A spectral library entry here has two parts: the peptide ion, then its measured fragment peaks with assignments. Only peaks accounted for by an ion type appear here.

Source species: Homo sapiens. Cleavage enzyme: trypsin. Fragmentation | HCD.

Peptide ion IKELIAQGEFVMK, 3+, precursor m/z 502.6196
120.081 <32>[F immonium] 129.103 <51>[y1-H2O]
130.086 <11>[y1-NH3] 147.113 <28>[y1]
185.128 <4>[IA internal] 187.071 <6>[GE internal]
200.104 <7>[AQ internal] 215.139 <5>[EL-CO internal]
242.187 <12>[b2] 243.134 <13>[EL internal]
261.127 <4>[y2-NH3] 278.154 <50>[y2]
334.139 <28>[GEF internal] 371.230 <18>[b3]
377.222 <17>[y3] 410.705 <13>[y7-H2O++]
433.210 <18>[GEFV internal] 456.317 <11>[a4]
484.317 <26>[b4] 524.291 <29>[y4]
569.399 <5>[a5] 597.394 <23>[b5]
653.341 <5>[y5] 668.434 <15>[b6]
710.357 <100>[y6] 821.388 <48>[y7-NH3]
838.412 <20>[y7] 909.451 <19>[y8]
Assignment confidence: 0.99

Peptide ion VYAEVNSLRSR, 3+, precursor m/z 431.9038
112.088 <1>[R-NH3 immonium] 136.076 <50>[Y immonium]
173.092 <3>[AE-CO internal] 173.130 <1>[SL-CO internal]
175.119 <3>[y1] 201.087 <7>[AE internal]
201.123 <1>[SL internal] 207.112 <5>[YA-CO internal]
235.108 <6>[YA internal] 235.144 <32>[a2]
262.151 <2>[y2] 263.139 <6>[b2]
364.151 <2>[YAE internal] 366.708 <2>[y6++]
416.244 <17>[y7++] 471.761 <3>[y8-H2O++]
480.764 <14>[y8++] 507.278 <3>[y9-H2O++]
516.284 <100>[y9++] 597.816 <60>[y10++]
601.342 <6>[y5-NH3] 715.387 <10>[y6-NH3]
732.408 <2>[y6] 814.450 <6>[y7-NH3]
831.479 <3>[y7]
Assignment confidence: 0.99